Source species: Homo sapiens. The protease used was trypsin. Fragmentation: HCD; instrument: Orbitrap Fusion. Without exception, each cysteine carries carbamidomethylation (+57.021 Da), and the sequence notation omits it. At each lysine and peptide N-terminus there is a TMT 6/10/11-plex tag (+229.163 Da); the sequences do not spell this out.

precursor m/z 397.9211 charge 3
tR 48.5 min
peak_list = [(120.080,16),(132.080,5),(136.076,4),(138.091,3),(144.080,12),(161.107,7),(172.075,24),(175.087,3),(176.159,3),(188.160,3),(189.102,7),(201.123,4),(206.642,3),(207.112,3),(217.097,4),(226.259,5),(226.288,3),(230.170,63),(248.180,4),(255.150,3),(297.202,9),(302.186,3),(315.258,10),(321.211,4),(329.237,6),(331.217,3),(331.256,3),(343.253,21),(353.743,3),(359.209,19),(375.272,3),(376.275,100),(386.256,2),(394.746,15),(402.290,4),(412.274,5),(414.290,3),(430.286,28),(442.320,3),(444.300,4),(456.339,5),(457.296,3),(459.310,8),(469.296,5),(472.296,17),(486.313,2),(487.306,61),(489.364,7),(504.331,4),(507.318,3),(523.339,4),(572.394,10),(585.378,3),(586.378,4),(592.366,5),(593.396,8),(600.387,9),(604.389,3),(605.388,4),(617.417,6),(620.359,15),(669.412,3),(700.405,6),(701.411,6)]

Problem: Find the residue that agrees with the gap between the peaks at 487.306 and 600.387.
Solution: Gap 113.081: leucine or isoleucine (L/I), residue mass 113.084.

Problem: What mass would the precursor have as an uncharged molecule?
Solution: A neutral mass of 1190.741 Da follows from (m/z − 1.00728) × 3.

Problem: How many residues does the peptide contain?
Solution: The peptide is 7 residues long.

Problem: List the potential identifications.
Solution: LSGLS(-h2o)FK, probability 90%

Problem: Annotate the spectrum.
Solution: imm F 120.080; internal-S(-h2o)F-CO 189.102; internal-S(-h2o)F 217.097; tag ion 230.170; a1 315.258; b1 343.253; y1 376.275; a2 402.290; b2-H2O 412.274; b2 430.286; a3 459.310; b3-H2O 469.296; b3 487.306; y2 523.339; a4 572.394; y3 592.366; b4 600.387; b5 669.412